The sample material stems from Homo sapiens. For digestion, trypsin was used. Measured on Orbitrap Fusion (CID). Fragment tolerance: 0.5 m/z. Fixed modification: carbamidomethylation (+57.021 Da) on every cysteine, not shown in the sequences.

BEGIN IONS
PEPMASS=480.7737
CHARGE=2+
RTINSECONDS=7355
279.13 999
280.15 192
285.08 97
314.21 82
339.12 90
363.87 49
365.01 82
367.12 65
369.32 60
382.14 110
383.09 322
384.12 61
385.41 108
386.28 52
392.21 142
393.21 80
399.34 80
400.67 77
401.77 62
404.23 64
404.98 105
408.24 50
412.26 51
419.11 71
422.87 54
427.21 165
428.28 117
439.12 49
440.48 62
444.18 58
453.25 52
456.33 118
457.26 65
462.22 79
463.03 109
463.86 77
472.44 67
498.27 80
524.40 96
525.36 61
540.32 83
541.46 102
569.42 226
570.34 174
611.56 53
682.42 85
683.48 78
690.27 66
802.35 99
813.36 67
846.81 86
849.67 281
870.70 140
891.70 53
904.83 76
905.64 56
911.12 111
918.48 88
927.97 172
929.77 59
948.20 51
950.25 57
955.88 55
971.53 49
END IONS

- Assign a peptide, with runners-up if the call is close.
  AALEALLPY
Assignment confidence: confident

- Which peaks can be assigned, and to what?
  279.13 [y2], 392.21 [y3], 456.33 [b5], 569.42 [b6], 682.42 [b7]

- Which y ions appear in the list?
  y2 and y3.

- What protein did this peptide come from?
  Transducin beta-like protein 3 (TBL3, Q12788), residues 755 to 763.

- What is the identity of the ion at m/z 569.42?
  The ion at m/z 569.42 is b6, corresponding to the first 6 residues (AALEAL), charge 1+.